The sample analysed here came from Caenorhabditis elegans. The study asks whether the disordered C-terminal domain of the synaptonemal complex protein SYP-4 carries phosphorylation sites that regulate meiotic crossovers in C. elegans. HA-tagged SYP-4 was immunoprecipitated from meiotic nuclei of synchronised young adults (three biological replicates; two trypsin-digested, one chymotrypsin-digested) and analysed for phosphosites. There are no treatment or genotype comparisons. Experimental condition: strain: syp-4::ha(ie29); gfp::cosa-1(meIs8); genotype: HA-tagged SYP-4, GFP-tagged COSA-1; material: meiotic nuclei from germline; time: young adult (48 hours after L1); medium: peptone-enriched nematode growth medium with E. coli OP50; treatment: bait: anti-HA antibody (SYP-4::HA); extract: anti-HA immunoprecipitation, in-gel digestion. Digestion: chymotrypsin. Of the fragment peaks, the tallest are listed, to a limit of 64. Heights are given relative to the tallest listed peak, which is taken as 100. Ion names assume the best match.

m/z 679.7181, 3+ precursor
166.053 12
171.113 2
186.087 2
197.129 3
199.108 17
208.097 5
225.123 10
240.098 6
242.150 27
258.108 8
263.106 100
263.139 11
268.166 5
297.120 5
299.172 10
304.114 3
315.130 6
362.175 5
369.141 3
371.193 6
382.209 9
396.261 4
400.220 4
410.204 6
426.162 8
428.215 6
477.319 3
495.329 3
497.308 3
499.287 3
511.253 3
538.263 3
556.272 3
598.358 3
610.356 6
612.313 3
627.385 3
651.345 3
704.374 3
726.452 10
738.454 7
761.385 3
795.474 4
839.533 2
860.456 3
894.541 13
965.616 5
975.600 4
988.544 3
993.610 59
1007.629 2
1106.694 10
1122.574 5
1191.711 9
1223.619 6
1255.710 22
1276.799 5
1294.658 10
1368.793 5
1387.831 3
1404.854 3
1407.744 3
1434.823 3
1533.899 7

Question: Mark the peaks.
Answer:
166.05	y1 +M[Oxidation]
263.11	y2 +P
362.18	y3 +V
761.39	y7
860.46	y8 +V
988.54	y9 +K
1255.71	y12 +PGI
1368.79	y13 +I
242.15	b2 +LQ
371.19	b3 +E
556.27	b5 +QG
199.11	y2-64
1191.71	y12-64
225.12	b2-17
538.26	b5-18
651.35	b6-18
268.17	internal IPG
297.12	internal EQG-18
299.17	internal QGI
315.13	internal EQG
396.26	internal PGIK
400.22	internal VDKG
428.22	internal EQGI
495.33	internal PGIKV
610.36	internal PGIKVD

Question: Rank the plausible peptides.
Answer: LQEQGIIPGIKVDKGVVPM[Oxidation] [very strong, 98%]